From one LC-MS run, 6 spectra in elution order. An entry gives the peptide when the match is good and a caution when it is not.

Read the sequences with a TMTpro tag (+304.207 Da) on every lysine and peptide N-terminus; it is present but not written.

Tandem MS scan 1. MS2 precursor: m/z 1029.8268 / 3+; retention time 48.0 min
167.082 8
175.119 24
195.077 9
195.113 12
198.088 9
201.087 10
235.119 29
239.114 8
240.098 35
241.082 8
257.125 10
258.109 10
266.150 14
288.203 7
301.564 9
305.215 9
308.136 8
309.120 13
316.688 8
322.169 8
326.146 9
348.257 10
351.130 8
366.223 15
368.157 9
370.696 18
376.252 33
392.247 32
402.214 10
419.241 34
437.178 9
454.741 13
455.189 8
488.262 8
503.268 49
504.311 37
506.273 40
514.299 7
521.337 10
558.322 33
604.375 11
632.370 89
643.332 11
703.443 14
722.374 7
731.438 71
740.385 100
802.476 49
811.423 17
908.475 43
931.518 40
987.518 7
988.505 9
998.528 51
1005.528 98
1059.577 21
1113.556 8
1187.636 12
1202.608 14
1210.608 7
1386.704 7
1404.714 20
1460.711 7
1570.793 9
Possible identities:
#1 AQQVAEQQSQQEQGGT[+79.9663]PPAPHSPFR [very high]
Molecular formula: C122[13C]7H201N38[15N]2O46P
Residues the ladder does not order: S9-T16, P23-F24
Fragment assignments:
  175.119 y1
  195.113 internal PP
  201.087 internal AE
  235.119 internal PH
  240.098 internal EQ-H2O
  257.125 internal QQ
  258.109 internal EQ
  266.150 internal PPA
  305.215 intact tag
  322.169 y5++
  348.257 a1
  370.696 y6++
  376.252 b1
  402.214 y3-NH3
  419.241 y3
  454.741 y8++
  488.262 y4-H2O
  503.268 y9++
  504.311 b2
  506.273 y4
  604.375 a3
  632.370 b3
  643.332 y5
  703.443 a4
  722.374 y6-H2O
  731.438 b4
  740.385 y6
  802.476 b5
  811.423 y7
  908.475 y8
  931.518 b6
  987.518 y9-H2O
  988.505 y9-NH3
  1005.528 y9
  1059.577 b7
  1187.636 b8
  1202.608 y12-H3PO4

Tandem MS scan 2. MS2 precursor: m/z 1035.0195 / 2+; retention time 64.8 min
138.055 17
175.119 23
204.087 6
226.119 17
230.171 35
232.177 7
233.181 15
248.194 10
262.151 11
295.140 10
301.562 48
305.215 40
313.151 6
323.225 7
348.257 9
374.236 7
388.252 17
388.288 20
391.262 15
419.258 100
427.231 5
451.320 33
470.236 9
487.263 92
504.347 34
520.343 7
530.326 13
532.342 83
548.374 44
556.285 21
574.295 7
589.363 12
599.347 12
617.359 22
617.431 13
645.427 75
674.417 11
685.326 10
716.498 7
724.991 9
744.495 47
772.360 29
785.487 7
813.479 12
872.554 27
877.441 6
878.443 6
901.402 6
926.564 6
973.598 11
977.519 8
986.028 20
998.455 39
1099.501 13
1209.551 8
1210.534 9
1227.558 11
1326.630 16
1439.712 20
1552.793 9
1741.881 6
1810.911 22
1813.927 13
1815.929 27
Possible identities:
#1 NILVQTPESES[+79.9663]PQSR [high]
#2 NILVQTPES[+79.9663]ESPQSR [very low]
These differ only in where the modification sits.
Molecular formula: C78[13C]7H143N22[15N]2O33P
Residues the ladder does not order: P7-S11, P12-Q13
Fragment assignments, assuming the first:
  175.119 y1
  226.119 internal PQ
  262.151 y2
  295.140 internal PQS-H2O
  305.215 intact tag
  313.151 internal PQS
  391.262 a1
  419.258 b1
  470.236 y4-NH3
  487.263 y4
  504.347 a2
  532.342 b2
  556.285 y5-H3PO4
  617.431 a3
  645.427 b3
  685.326 y6-H3PO4
  716.498 a4
  744.495 b4
  772.360 y7-H3PO4
  872.554 b5
  901.402 y8-H3PO4
  973.598 b6
  986.028 precursor-H3PO4++
  998.455 y9-H3PO4
  1099.501 y10-H3PO4
  1227.558 y11-H3PO4
  1326.630 y12-H3PO4
  1439.712 y13-H3PO4
  1552.793 y14-H3PO4

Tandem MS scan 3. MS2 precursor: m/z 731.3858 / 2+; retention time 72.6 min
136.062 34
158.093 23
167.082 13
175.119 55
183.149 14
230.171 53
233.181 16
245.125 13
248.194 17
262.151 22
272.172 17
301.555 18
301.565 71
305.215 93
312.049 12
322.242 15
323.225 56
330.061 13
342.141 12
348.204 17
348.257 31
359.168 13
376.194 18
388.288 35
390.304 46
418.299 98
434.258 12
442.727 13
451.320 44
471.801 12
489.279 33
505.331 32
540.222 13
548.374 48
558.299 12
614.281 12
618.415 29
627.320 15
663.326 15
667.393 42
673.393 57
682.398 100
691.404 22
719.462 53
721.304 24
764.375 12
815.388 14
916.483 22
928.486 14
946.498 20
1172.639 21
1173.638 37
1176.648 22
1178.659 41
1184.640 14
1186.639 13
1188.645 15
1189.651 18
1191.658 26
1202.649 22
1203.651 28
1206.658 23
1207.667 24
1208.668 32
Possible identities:
#1 LSLTSS[+79.9663]LNSR [high]
#2 LSLTS[+79.9663]SLNSR [very low]
These differ only in where the modification sits.
Molecular formula: C52[13C]7H106N15[15N]2O23P
Residues the ladder does not order: S5-S6
Fragment assignments, assuming the first:
  158.093 y1-NH3
  175.119 y1
  245.125 y2-NH3
  262.151 y2
  305.215 intact tag
  359.168 y3-NH3
  376.194 y3
  390.304 a1
  418.299 b1
  489.279 y4
  505.331 b2
  558.299 y5-H3PO4
  618.415 b3
  682.398 precursor-H3PO4++
  719.462 b4
  946.498 y9-H3PO4

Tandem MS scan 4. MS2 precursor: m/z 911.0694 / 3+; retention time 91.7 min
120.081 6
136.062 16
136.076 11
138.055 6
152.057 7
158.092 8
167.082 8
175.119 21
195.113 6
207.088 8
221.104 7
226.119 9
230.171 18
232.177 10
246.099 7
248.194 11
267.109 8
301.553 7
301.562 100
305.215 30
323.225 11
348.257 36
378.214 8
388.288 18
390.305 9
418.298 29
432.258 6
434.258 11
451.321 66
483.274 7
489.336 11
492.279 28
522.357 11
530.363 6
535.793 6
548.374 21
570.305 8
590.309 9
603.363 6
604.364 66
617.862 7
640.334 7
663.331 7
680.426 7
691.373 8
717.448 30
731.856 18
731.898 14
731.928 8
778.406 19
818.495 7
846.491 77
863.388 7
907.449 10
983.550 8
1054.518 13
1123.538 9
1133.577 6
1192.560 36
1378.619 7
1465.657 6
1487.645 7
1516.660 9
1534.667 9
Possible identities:
#1 LADLEHSS[+79.9663]GESS[+79.9663]FESTGTGLSR [moderate]
#2 LADLEHS[+79.9663]SGESS[+79.9663]FESTGTGLSR [very low]
#3 LADLEHSS[+79.9663]GES[+79.9663]SFESTGTGLSR [very low]
These differ only in where the modification sits.
Fragment assignments, assuming the first:
  120.081 immonium F
  158.092 y1-NH3
  175.119 y1
  305.215 intact tag
  390.305 a1
  418.298 b1
  432.258 y4
  483.274 b6-H2O++
  489.336 b2
  492.279 b6++
  535.793 b7++
  570.305 b8-H3PO4++
  604.364 b3
  663.331 b10-H3PO4++
  691.373 y7
  717.448 b4
  778.406 y8
  818.495 a5
  846.491 b5
  907.449 y9
  983.550 b6
  1054.518 y10
  1123.538 y11-H3PO4

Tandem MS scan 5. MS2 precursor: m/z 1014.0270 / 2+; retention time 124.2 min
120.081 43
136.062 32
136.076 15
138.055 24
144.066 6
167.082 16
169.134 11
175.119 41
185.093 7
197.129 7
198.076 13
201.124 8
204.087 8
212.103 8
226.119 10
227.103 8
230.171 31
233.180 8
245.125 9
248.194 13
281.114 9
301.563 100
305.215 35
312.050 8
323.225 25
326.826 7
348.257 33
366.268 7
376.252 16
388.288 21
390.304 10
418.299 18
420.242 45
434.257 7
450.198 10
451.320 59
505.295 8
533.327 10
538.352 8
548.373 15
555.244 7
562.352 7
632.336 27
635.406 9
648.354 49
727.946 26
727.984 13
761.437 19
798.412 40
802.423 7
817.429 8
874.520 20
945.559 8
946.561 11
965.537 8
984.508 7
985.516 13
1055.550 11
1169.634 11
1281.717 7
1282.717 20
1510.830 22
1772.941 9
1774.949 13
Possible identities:
#1 DLDLLASVPS[+79.9663]PSSVSR [high]
Molecular formula: C78[13C]7H145N20[15N]2O32P
Residues the ladder does not order: S7-S10, P11-S15
Fragment assignments:
  175.119 y1
  245.125 y2-NH3
  305.215 intact tag
  420.242 b1
  533.327 b2
  632.336 y6
  648.354 b3
  761.437 b4
  798.412 y8-H3PO4
  874.520 b5
  945.559 b6
  984.508 y10-H3PO4
  1055.550 y11-H3PO4
  1281.717 y13-H3PO4

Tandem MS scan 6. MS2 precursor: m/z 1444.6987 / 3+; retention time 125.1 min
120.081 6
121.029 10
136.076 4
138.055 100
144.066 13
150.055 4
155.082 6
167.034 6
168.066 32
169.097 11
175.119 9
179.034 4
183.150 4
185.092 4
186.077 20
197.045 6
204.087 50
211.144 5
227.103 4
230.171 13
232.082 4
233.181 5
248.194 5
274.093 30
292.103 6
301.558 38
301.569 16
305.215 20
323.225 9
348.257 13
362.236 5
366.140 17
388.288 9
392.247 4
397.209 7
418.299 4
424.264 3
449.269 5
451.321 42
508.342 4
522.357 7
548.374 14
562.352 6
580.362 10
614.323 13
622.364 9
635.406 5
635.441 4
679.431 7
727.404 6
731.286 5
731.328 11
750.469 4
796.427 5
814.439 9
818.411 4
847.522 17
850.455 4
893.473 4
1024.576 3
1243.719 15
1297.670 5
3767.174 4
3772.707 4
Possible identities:
#1 GHDLSPLASDILTNTSGS[+79.9663]MDEGDDYLPPTTPAVEK [very low]
#2 GHDLSPLASDILTNTS[+79.9663]GSMDEGDDYLPPTTPAVEK [very low]
#3 GHDLSPLASDILTNT[+79.9663]SGSMDEGDDYLPPTTPAVEK [very low]
#4 GHDLSPLASDILT[+79.9663]NTSGSMDEGDDYLPPTTPAVEK [very low]
These differ only in where the modification sits.
Fragment assignments, assuming the first:
  136.076 immonium Y
  305.215 intact tag
  362.236 b1
  397.209 internal PPTT
  424.264 y5++
  451.321 y1
  562.352 y2-H2O
  580.362 y2
  614.323 b3
  622.364 y9++
  679.431 y3
  727.404 b4
  750.469 y4
  796.427 b5-H2O
  814.439 b5
  847.522 y5
  893.473 b6-H2O
  1024.576 b7
  1243.719 y9
  1297.670 b10

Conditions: Sample origin: Mus musculus. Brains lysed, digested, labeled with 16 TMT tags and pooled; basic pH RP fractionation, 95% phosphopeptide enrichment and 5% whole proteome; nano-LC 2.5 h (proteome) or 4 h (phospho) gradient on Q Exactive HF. The sample: material: brain. Cleavage enzyme: trypsin. Acquisition: HCD on Q Exactive HF.